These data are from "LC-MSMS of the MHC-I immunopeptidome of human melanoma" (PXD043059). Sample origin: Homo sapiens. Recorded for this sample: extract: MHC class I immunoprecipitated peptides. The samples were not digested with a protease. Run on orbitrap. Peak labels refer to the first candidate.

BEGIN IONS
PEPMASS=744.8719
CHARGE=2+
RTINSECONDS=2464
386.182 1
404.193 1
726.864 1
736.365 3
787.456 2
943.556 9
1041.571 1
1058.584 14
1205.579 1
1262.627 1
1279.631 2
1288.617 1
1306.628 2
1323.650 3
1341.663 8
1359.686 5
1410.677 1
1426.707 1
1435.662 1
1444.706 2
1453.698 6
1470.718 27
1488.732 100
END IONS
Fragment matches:
| m/z | ion |
|---|---|
| 404.193 | y3 |
| 787.456 | y6 |
| 943.556 | y7 |
| 1058.584 | y8 |
| 1359.686 | y10 |
| 1323.650 | b10 |
| 386.182 | y3-H2O |
| 1205.579 | b9-NH3 |
| 1306.628 | b10-NH3 |
| 1488.732 | precursor |
Top candidate: EWDDRKVRHTF
Confidence: 0.99
Alternative assignments: none
Monoisotopic mass: 1487.7270 Da | Precursor error: +1.5 ppm | Backbone bonds with an ion: 6 of 10 | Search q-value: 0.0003 | From protein: Protein lifeguard 3 (TMBIM1, Q969X1) | Protein positions: 88-98 | Precursor neutral mass: 1487.729 Da | Order not fixed by the main ion series: W2-D3, K6-R8, H9-T10